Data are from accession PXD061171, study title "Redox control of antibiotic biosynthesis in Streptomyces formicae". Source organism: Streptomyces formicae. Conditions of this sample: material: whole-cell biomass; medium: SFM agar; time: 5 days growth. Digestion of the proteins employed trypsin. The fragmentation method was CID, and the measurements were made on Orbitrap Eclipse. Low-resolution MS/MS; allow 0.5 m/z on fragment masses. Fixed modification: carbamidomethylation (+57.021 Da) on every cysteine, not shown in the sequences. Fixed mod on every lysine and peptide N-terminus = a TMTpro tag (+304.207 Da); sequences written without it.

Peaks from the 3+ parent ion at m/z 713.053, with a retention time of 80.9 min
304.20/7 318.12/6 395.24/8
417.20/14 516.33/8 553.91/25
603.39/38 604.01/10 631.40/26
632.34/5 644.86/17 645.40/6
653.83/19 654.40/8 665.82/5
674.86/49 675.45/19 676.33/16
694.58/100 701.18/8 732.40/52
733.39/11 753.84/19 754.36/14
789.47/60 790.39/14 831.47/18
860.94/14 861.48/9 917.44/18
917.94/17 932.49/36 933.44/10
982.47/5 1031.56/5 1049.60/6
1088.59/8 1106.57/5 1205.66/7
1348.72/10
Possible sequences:
- AEGNLPYGVTVTDVIER, near certain, 99%
Formula: C88[13C]7H154N22[15N]2O31; Theoretical neutral mass: 2136.1387 Da; Matched intensity: 83%; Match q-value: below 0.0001; Protein match: TraB protein (KY5_2571, A0A291Q7A6); Organism: Streptomyces formicae; Observed mass: 2136.137 Da
Peak labels:
304.20,y2
395.24,b5++
417.20,y3
553.91,b8++
603.39,b9++
631.40,y5
632.34,y5 iso1
644.86,b10-H2O++
653.83,b10++
665.82,y12-H2O++
674.86,y12++
694.58,b11-H2O++
732.40,y6
733.39,y6 iso1
753.84,b12++
789.47,b5
790.39,b5 iso1
831.47,y7
860.94,b14++
917.44,b15++
932.49,y8
933.44,y8 iso1
982.47,b16++
1049.60,b7
1088.59,y10
1106.57,b8
1205.66,b9
1348.72,y12